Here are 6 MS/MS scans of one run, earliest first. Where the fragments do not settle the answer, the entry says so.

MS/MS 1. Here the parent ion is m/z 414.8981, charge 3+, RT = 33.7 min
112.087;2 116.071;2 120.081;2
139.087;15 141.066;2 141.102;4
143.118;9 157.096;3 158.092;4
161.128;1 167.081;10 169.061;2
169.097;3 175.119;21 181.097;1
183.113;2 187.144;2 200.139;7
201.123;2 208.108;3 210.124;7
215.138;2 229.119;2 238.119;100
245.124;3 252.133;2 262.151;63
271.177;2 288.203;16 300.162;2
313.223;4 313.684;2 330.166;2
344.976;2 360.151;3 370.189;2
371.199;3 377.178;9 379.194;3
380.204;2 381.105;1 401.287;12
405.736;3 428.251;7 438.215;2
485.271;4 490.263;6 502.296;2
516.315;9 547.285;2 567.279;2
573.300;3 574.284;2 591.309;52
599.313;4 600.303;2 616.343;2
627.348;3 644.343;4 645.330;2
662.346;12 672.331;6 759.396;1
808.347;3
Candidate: GK(+14.02)LDGNQDLIR
Conf.: 85%
Precursor error: -0.3 ppm; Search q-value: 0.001; Species: Homo sapiens
Peak annotations: 175.119 (y1 +R), 288.203 (y2 +I), 401.287 (y3 +L), 516.315 (y4 +D), 200.139 (b2 +GK(+14.02)), 313.223 (b3 +L), 428.251 (b4 +D), 485.271 (b5 +G), 599.313 (b6 +N), 300.162 (b6++), 158.092 (y1-NH3), 271.177 (y2-NH3), 627.348 (y5-NH3), 313.684 (y5-H2O++), 371.199 (y6-NH3++), 183.113 (b2-NH3), 112.087 (immonium R-NH3)

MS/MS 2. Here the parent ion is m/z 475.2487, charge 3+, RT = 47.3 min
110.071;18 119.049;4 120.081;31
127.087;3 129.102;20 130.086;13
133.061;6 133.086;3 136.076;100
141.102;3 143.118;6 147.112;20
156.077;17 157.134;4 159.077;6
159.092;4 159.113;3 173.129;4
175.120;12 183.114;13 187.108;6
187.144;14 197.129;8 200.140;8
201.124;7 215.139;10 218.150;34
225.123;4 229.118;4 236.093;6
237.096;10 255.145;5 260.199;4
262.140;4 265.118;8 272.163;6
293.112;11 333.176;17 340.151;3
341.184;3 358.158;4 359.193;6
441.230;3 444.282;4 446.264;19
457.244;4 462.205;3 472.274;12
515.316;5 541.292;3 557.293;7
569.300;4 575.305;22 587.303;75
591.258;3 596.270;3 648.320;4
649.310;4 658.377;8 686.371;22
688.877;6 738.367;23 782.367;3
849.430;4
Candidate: K(+14.02)ESLDVYELDAK
Conf.: 55%
Other possibilities: KE(+14.02)SLDVYELDAK (prob. 35%)
The doubt is over which residue is modified.
Species: Homo sapiens
Peak annotations under the best match: 147.112 (y1 +K), 218.150 (y2 +A), 333.176 (y3 +D), 446.264 (y4 +L), 575.305 (y5 +E), 738.367 (y6 +Y), 272.163 (b2 +K(+14.02)E), 359.193 (b3 +S), 472.274 (b4 +L), 587.303 (b5 +D), 686.371 (b6 +V), 849.430 (b7 +Y), 129.102 (y1-H2O), 130.086 (y1-NH3), 200.140 (y2-H2O), 201.124 (y2-NH3), 557.293 (y5-H2O), 341.184 (b3-H2O), 569.300 (b5-H2O), 444.282 (a4), 658.377 (a6), 229.118 (LD internal), 265.118 (YE-CO internal), 293.112 (YE internal), 340.151 (ELD-H2O internal), 358.158 (ELD internal), 136.076 (immonium Y)

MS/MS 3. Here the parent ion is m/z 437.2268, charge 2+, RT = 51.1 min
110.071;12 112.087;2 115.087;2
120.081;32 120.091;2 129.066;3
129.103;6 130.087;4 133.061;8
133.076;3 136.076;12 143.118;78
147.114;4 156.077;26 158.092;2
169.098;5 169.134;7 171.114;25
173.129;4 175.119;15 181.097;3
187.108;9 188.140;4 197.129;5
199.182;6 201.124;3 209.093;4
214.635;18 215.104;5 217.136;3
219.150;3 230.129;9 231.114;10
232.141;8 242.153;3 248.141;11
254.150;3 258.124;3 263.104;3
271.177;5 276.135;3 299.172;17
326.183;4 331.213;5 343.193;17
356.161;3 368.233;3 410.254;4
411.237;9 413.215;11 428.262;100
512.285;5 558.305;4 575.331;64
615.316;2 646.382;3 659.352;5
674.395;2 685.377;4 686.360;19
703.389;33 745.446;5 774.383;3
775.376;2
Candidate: VDFVSGLH
Conf.: 90%
Precursor error: -0.2 ppm; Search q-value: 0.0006; Species: Homo sapiens
Peak annotations: 156.077 (y1 +H), 326.183 (y3 +GL), 413.215 (y4 +S), 512.285 (y5 +V), 659.352 (y6 +F), 774.383 (y7 +D), 215.104 (b2 +VD), 187.108 (a2), 110.071 (immonium H), 120.081 (immonium F)

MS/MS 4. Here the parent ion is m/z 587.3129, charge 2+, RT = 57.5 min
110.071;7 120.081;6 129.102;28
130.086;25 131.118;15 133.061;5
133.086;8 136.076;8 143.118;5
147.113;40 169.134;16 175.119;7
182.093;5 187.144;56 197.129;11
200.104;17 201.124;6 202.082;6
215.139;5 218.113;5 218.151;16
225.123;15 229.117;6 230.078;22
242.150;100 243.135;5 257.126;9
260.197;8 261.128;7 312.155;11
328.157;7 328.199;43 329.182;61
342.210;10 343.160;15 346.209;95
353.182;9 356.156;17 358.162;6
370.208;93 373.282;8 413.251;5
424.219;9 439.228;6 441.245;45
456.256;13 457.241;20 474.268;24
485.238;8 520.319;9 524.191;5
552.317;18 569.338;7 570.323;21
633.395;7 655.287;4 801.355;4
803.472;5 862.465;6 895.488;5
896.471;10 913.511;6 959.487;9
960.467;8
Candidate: TLN(-17.03)NDIM(+15.99)LIK
Conf.: 70%
Other possibilities: TLNN(-17.03)DIM(+15.99)LIK (prob. 5%)
The doubt is over which residue is modified.
Peak annotations under the best match: 147.113 (y1 +K), 260.197 (y2 +I), 373.282 (y3 +L), 520.319 (y4 +M(+15.99)), 633.395 (y5 +I), 862.465 (y7 +ND), 959.487 (y8 +N(-17.03)), 215.139 (b2 +TL), 312.155 (b3 +N(-17.03)), 801.355 (b7), 129.102 (y1-H2O), 130.086 (y1-NH3), 895.488 (y8-CH4SO), 197.129 (b2-H2O), 524.191 (b5-NH3), 187.144 (a2)

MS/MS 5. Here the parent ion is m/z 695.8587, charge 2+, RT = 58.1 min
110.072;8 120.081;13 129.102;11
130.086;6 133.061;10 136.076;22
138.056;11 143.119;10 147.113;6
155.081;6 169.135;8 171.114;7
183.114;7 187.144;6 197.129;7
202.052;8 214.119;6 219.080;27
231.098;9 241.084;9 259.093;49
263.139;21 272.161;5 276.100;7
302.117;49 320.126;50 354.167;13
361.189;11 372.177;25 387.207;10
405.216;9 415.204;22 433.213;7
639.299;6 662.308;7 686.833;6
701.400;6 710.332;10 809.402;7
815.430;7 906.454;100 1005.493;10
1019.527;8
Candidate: EEIIPVAAE(+14.02)YDK
Conf.: 50%
Other possibilities: EEIIPVAAEYD(+14.02)K (prob. 35%)
The doubt is over which residue is modified.
Species: Homo sapiens
Peak annotations under the best match: 147.113 (y1 +K), 639.299 (y5), 710.332 (y6 +A), 809.402 (y7 +V), 906.454 (y8 +P), 1019.527 (y9 +I), 259.093 (b2 +EE), 372.177 (b3 +I), 129.102 (y1-H2O), 130.086 (y1-NH3), 241.084 (b2-H2O), 354.167 (b3-H2O), 231.098 (a2), 143.119 (VA-CO internal), 169.135 (PV-CO internal), 171.114 (VA internal), 197.129 (PV internal), 136.076 (immonium Y)

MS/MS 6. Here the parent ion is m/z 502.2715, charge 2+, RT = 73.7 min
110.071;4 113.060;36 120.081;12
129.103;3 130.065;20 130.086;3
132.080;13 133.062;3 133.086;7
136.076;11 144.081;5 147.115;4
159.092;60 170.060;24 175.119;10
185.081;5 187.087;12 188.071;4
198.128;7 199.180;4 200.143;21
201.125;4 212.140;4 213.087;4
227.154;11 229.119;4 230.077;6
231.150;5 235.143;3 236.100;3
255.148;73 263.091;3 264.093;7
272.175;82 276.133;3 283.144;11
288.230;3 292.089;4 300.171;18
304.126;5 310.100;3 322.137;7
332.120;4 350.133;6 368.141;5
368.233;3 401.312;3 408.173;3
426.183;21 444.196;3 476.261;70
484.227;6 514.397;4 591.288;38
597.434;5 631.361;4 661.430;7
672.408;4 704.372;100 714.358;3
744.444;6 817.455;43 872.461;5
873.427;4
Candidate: WLLDGFPR
Conf.: 99%
Precursor error: -0.3 ppm; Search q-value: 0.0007
Peak annotations: 175.119 (y1 +R), 476.261 (y4 +GFP), 591.288 (y5 +D), 704.372 (y6 +L), 817.455 (y7 +L), 300.171 (b2 +WL), 255.148 (y2-NH3), 714.358 (b6-H2O), 201.125 (LD-CO internal), 229.119 (LD internal), 120.081 (immonium F), 159.092 (immonium W)

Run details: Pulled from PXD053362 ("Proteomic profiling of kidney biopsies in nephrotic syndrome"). The material is from Homo sapiens. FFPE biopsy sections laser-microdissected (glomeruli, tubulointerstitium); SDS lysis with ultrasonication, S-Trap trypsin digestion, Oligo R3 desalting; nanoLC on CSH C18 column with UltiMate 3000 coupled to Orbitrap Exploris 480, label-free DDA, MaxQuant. Recorded for this sample: material: laser-microdissected kidney biopsy tissue (FFPE); clinical group: idiopathic nephrotic syndrome. Protease for the digest: trypsin. Measured on Orbitrap Exploris 480 (HCD).